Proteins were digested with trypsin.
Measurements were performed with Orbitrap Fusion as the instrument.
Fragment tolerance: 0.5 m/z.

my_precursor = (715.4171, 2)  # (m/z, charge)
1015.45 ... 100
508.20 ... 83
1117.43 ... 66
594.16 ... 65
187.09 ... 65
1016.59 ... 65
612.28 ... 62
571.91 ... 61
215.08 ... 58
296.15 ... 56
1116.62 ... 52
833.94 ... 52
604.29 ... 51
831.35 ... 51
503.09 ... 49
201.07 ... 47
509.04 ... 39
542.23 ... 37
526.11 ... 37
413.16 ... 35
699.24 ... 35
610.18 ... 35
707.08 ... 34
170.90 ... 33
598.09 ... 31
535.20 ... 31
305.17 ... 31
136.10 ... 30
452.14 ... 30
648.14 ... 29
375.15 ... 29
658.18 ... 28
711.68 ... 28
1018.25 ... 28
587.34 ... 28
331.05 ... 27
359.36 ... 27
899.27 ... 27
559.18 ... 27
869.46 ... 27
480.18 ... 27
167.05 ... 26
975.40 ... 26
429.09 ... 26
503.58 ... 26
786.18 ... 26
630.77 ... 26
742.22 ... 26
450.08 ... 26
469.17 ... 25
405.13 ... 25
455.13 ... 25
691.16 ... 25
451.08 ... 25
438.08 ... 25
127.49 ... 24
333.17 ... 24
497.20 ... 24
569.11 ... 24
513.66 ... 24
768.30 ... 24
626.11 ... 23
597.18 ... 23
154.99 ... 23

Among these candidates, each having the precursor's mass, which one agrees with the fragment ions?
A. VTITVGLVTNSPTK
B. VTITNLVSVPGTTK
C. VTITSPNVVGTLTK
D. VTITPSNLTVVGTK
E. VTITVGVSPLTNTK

D

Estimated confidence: 0.99
Fragment ions:
- 201.07: b2
- 296.15: b3-18
- 305.17: y3
- 359.36: y7(2+)
- 503.09: y5
- 508.20: y10(2+)
- 559.18: y11(2+)
- 587.34: y6-17
- 604.29: y6
- 831.35: y8
- 1015.45: y10
- 1016.59: y10 iso1
- 1116.62: y11